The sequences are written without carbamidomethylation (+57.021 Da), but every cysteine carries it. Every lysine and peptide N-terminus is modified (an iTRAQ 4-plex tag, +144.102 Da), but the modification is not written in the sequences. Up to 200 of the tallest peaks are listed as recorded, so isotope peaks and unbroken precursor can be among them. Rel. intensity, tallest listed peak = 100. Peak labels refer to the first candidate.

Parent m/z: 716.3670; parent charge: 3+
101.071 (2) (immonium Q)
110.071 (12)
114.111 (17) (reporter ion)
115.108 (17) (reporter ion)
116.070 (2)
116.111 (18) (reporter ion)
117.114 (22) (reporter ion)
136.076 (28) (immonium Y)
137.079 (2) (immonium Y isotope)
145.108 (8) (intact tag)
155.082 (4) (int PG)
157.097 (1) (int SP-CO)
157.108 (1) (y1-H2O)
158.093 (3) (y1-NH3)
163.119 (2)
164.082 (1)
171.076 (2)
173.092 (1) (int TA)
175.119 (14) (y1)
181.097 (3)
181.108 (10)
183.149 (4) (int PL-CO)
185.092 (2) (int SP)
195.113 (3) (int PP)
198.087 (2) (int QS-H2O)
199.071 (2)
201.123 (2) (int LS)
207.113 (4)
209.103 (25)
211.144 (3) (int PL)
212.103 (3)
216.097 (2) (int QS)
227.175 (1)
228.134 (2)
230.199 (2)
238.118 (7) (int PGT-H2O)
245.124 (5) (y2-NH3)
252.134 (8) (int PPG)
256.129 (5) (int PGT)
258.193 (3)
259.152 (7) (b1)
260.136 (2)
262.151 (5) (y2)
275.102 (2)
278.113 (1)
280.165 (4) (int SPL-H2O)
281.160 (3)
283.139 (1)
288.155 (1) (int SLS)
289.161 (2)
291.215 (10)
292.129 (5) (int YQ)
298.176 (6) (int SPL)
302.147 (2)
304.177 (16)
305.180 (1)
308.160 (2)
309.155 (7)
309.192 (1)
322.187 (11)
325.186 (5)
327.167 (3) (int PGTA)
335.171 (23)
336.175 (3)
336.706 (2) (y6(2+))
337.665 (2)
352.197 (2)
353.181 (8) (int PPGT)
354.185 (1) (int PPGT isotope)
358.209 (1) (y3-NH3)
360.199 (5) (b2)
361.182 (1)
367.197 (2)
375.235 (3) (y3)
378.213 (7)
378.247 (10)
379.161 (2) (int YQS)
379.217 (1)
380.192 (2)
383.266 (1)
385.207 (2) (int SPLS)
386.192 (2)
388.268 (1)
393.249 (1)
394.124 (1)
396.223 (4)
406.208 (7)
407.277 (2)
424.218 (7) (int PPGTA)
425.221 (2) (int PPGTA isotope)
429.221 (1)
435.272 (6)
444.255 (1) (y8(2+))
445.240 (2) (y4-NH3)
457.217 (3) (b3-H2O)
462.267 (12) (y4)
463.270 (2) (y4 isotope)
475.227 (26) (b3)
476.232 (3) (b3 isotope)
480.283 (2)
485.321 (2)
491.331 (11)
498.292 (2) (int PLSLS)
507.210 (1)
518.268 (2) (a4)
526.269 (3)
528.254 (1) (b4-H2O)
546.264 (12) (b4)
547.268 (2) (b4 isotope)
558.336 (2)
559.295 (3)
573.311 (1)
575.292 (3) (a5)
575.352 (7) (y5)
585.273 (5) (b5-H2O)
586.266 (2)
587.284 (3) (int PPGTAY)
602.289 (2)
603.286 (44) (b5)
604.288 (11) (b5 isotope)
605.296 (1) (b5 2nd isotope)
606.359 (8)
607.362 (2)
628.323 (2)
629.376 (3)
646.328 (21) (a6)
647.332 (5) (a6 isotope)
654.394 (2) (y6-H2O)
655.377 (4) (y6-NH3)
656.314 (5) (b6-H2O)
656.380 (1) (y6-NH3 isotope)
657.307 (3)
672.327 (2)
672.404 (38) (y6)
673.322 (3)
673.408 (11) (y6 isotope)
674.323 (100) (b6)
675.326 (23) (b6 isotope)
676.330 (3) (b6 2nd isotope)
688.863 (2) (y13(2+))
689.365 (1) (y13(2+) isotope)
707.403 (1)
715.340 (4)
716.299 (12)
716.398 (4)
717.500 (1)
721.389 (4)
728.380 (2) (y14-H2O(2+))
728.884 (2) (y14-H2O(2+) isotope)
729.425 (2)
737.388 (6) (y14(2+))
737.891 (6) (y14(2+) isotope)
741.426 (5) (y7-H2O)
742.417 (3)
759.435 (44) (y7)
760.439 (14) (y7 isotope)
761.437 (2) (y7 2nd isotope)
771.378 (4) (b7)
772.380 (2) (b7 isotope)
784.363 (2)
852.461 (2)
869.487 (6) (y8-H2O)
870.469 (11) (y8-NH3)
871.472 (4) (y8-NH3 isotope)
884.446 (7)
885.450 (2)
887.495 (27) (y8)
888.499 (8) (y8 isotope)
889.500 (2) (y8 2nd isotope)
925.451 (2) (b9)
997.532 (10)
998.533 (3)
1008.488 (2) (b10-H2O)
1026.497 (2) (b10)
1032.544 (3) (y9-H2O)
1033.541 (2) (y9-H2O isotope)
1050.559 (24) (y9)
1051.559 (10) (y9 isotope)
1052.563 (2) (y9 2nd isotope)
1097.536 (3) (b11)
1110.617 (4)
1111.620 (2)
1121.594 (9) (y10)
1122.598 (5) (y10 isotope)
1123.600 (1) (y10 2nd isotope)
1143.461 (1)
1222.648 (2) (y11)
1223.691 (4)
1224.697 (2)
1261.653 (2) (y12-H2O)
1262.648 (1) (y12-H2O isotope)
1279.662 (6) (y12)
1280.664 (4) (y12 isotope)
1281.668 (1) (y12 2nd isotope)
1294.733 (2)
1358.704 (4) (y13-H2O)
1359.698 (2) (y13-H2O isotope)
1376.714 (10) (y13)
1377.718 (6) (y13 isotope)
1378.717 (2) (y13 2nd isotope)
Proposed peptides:
1) NTN[Deamidated]AGAPPGTAYQSPLSLSR (prob. 99%)
Mods: deamidation on N3 | Elemental formula: C89[13C]3H147N26[15N]O32 | Monoisotopic mass: 2146.0776 Da | Mass error: +0.7 ppm | Explained intensity: 71% | From protein: 2-oxoglutarate dehydrogenase complex component E1 (Ogdh, Q60597) | Taxon: Mus musculus | Order taken from the database: none

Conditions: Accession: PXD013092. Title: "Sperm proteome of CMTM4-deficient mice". This sample is of Mus musculus origin. Conditions of this sample: material: sperm; itraq mix: Cmtm4 knockout and wild type. Peptides were produced with trypsin as the protease. Mass spectrometer used: Q Exactive.